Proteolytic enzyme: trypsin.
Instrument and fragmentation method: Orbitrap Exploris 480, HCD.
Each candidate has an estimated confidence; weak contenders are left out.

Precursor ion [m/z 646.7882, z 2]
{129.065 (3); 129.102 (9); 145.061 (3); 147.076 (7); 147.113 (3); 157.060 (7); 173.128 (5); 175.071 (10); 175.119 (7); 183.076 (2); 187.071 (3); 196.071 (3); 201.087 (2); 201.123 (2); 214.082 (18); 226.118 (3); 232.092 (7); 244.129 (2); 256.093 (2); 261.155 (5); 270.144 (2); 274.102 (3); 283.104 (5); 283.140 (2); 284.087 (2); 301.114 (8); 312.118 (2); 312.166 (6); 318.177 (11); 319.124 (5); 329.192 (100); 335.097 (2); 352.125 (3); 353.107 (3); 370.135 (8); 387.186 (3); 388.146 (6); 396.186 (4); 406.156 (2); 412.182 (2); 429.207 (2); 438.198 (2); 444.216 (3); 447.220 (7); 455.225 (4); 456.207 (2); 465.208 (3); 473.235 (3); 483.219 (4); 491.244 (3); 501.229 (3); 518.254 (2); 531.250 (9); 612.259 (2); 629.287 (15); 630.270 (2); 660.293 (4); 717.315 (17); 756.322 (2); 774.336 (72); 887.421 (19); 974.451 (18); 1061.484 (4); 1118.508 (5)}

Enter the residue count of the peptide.
Its length is 14 residues.

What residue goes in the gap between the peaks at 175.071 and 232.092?
The gap amounts to 57.021; the matching residue is glycine (G) at residue mass 57.021.

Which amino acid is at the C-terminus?
Arginine (R)

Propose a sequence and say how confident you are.
1. SSGSSLGGESDPGR [99%]

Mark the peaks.
145.061 is internal-SG; 147.076 is a2; 157.060 is b2-H2O; 173.128 is internal-SL-CO; 175.071 is b2; 175.119 is y1; 187.071 is internal-GE; 201.123 is internal-SL; 214.082 is b3-H2O; 232.092 is b3; 256.093 is internal-GES-H2O; 274.102 is internal-GES; 301.114 is b4-H2O; 312.166 is y3-NH3; 319.124 is b4; 329.192 is y3; 388.146 is b5-H2O; 406.156 is b5; 444.216 is y4; 501.229 is b6-H2O; 531.250 is y5; 660.293 is y6; 717.315 is y7; 756.322 is y8-H2O; 774.336 is y8; 887.421 is y9; 974.451 is y10; 1061.484 is y11; 1118.508 is y12

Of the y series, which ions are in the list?
y1, y3, y4, y5, y6, y7, y8, y9, y10, y11 and y12.

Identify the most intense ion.
m/z 329.192 corresponds to y3, i.e. the last 3 residues (PGR), charge 1+.

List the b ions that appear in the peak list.
b2, b3, b4 and b5.